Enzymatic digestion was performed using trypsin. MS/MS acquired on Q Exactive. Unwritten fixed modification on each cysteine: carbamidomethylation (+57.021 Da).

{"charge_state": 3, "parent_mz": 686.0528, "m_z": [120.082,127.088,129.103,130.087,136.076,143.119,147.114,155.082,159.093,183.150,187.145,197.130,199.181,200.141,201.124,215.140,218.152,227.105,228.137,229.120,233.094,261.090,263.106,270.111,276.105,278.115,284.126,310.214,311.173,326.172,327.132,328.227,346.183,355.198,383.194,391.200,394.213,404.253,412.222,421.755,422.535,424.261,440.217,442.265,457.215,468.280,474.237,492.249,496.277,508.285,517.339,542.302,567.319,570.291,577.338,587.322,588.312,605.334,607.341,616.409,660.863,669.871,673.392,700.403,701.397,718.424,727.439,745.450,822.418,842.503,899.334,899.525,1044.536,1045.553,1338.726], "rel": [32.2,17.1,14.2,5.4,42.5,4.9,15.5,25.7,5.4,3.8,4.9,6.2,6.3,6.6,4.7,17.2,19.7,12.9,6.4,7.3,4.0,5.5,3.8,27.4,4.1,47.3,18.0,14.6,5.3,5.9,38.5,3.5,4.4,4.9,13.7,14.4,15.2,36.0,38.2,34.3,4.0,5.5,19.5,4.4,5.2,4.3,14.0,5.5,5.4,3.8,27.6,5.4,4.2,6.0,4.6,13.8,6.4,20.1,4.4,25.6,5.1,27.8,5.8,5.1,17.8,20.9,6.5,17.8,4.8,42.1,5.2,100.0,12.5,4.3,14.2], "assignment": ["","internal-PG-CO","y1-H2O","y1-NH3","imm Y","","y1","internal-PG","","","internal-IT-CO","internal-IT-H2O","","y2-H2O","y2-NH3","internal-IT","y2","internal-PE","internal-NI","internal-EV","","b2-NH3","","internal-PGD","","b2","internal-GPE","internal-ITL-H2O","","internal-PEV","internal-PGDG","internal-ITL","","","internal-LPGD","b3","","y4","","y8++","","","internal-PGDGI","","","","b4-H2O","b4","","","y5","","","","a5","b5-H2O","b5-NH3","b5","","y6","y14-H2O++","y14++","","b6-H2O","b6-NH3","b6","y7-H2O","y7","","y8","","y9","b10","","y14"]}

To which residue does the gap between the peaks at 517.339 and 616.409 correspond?
That is a gap of 99.070, so it matches valine (V) (residue mass 99.068).

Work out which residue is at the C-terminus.
K, that is, lysine.

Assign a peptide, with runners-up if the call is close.
1. YNITLLPGDGIGPEVISVAK, 99%